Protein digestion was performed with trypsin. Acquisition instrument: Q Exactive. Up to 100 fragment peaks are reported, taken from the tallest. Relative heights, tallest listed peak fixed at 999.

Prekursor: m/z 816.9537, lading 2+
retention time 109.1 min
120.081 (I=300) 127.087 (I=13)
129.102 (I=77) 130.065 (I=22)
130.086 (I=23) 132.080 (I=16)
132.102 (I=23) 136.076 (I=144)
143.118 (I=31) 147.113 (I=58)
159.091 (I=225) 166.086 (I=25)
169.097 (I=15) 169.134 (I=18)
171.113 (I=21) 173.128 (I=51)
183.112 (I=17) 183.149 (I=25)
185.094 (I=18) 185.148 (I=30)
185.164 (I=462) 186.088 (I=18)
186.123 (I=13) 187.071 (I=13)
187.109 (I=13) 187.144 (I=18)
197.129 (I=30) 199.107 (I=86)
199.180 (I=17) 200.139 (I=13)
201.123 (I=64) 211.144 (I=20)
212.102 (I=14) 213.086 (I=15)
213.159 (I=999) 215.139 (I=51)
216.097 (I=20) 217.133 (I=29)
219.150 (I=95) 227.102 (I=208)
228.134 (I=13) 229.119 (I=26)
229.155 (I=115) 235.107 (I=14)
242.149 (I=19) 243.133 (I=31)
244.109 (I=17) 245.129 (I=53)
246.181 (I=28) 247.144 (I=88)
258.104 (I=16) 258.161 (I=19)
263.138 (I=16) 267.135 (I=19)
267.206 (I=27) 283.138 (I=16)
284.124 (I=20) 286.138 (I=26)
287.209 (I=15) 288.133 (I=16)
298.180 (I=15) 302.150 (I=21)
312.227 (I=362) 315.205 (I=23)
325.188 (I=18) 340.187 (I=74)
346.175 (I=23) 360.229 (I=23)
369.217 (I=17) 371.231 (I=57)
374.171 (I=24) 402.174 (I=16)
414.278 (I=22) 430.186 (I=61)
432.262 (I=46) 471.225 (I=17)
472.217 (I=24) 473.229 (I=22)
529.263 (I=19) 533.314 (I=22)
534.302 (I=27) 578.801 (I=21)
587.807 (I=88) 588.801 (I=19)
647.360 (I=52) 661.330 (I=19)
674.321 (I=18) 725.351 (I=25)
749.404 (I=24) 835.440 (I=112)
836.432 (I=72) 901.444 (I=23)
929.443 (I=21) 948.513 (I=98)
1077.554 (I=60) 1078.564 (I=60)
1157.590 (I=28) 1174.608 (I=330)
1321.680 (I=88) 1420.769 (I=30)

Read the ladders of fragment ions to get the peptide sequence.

The precursor has m/z 816.9537 and charge 2+, which gives a neutral mass of 1631.893 Da.

y fragments, read from the C-terminus, starting with one water and one proton (19.018):
y1 147.113: +128.095 = K
y2 246.181: +99.068 = V
y3 432.262: +186.081 = W
y4 533.314: +101.052 = T
y5 647.360: +114.046 = N
y7 835.440: +188.080 = tentatively G + M, or S + T, order unknown
y8 948.513: +113.073 = L/I
y9 1077.554: +129.041 = E
y10 1174.608: +97.054 = P
y11 1321.680: +147.072 = F
From the last y ion to the whole peptide (MH+): 311.22 = a gap, not read here

b ladder from the N-terminus, baseline proton = 1.007:
b2 213.159: +212.152 = tentatively L/I + V, order unknown
b3 312.227: +99.068 = V

These singly charged ions give only part of the sequence: [gap 212.152]VFPEL[gap 188.080]NTWVK. Each L may be isoleucine.

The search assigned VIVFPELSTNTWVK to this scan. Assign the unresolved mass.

VI weighs 212.152, for the gap of 212.152.
ST weighs 188.080, for the gap of 188.080.
Calculated mass 1631.892 Da; observed 1631.893 Da.

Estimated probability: 99%
Fragment ions: 147.113 [y1 +K], 246.181 [y2 +V], 432.262 [y3 +W], 533.314 [y4 +T], 647.360 [y5 +N], 835.440 [y7 +ST], 948.513 [y8 +L], 1077.554 [y9 +E], 1174.608 [y10 +P], 587.807 [y10²⁺], 1321.680 [y11 +F], 213.159 [b2 +VI], 312.227 [b3 +V], 129.102 [y1-H2O], 130.086 [y1-NH3], 229.155 [y2-NH3], 1157.590 [y10-NH3], 578.801 [y10-H2O²⁺], 185.164 [a2], 173.128 [int(LS-CO)], 183.112 [int(LS-H2O)], 199.107 [int(PE-CO)], 201.123 [int(LS)], 215.139 [int(EL-CO)], 216.097 [int(TN)], 217.133 [int(FP-CO)], 219.150 [int(VF-CO)], 227.102 [int(PE)], 243.133 [int(EL)], 245.129 [int(FP)], 247.144 [int(VF)], 288.133 [int(TW)], 340.187 [int(PEL)], 360.229 [int(IVF)], 374.171 [int(FPE)], 402.174 [int(NTW)], 120.081 [immonium F], 159.091 [immonium W], 1078.564 [y9 iso1]